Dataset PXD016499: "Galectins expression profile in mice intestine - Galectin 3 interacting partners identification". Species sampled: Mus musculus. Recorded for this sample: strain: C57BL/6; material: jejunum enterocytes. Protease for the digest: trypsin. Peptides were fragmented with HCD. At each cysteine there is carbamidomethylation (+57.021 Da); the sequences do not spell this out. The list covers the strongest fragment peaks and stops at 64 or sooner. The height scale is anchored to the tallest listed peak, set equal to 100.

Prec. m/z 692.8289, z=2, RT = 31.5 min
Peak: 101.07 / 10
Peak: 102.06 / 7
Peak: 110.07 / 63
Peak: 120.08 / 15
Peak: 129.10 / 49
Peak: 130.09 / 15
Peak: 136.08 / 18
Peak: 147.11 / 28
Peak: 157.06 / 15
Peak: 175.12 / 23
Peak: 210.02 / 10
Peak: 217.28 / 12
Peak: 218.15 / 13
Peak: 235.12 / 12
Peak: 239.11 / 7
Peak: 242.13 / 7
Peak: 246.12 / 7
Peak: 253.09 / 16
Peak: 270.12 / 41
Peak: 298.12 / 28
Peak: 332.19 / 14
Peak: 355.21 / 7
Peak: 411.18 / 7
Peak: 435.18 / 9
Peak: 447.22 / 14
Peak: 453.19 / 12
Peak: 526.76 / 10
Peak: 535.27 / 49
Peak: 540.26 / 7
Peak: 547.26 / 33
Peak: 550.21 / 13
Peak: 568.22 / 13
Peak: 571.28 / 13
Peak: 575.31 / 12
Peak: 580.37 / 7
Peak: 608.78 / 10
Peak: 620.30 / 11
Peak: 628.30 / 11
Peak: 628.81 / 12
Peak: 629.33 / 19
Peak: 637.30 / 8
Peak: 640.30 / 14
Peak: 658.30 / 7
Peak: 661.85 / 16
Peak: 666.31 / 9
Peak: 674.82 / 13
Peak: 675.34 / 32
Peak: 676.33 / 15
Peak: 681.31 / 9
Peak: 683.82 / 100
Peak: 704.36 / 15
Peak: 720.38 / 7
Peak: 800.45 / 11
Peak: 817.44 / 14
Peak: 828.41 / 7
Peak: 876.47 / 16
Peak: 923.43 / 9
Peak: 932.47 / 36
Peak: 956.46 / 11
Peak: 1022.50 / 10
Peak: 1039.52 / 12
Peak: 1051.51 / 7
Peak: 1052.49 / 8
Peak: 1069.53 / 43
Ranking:
1. (ac)-SWHDIEKDNAK 0.85
2. something unlisted 0.15
PTMs: acetylation on the N-terminus | Chemical formula: C60H89N17O21 | Share of listed intensity explained: 55% | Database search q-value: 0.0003 | Species: Mus musculus | Observed mass: 1383.643 Da | Order taken from the database: none
Peak identities:
Peak: 101.07 / 10 <?>
Peak: 102.06 / 7 <a1+>
Peak: 110.07 / 63 <imm H>
Peak: 120.08 / 15 <?>
Peak: 129.10 / 49 <y1-H2O+>
Peak: 130.09 / 15 <y1-NH3+>
Peak: 136.08 / 18 <?>
Peak: 147.11 / 28 <y1+>
Peak: 157.06 / 15 <?>
Peak: 175.12 / 23 <?>
Peak: 210.02 / 10 <?>
Peak: 217.28 / 12 <?>
Peak: 218.15 / 13 <y2+>
Peak: 235.12 / 12 <?>
Peak: 239.11 / 7 <?>
Peak: 242.13 / 7 <?>
Peak: 246.12 / 7 <?>
Peak: 253.09 / 16 <internal HD>
Peak: 270.12 / 41 <?>
Peak: 298.12 / 28 <b2-H2O+>
Peak: 332.19 / 14 <y3+>
Peak: 355.21 / 7 <?>
Peak: 411.18 / 7 <?>
Peak: 435.18 / 9 <b3-H2O+>
Peak: 447.22 / 14 <y4+>
Peak: 453.19 / 12 <b3+>
Peak: 526.76 / 10 <y9-NH3++>
Peak: 535.27 / 49 <y9++>
Peak: 540.26 / 7 <?>
Peak: 547.26 / 33 <?>
Peak: 550.21 / 13 <b4-H2O+>
Peak: 568.22 / 13 <b4+>
Peak: 571.28 / 13 <?>
Peak: 575.31 / 12 <y5+>
Peak: 580.37 / 7 <?>
Peak: 608.78 / 10 <?>
Peak: 620.30 / 11 <?>
Peak: 628.30 / 11 <y10++>
Peak: 628.81 / 12 <y10++ isotope>
Peak: 629.33 / 19 <?>
Peak: 637.30 / 8 <?>
Peak: 640.30 / 14 <?>
Peak: 658.30 / 7 <?>
Peak: 661.85 / 16 <?>
Peak: 666.31 / 9 <?>
Peak: 674.82 / 13 <?>
Peak: 675.34 / 32 <?>
Peak: 676.33 / 15 <?>
Peak: 681.31 / 9 <?>
Peak: 683.82 / 100 <parent-H2O++>
Peak: 704.36 / 15 <y6+>
Peak: 720.38 / 7 <?>
Peak: 800.45 / 11 <?>
Peak: 817.44 / 14 <y7+>
Peak: 828.41 / 7 <?>
Peak: 876.47 / 16 <?>
Peak: 923.43 / 9 <?>
Peak: 932.47 / 36 <y8+>
Peak: 956.46 / 11 <?>
Peak: 1022.50 / 10 <?>
Peak: 1039.52 / 12 <?>
Peak: 1051.51 / 7 <y9-H2O+>
Peak: 1052.49 / 8 <y9-NH3+>
Peak: 1069.53 / 43 <y9+>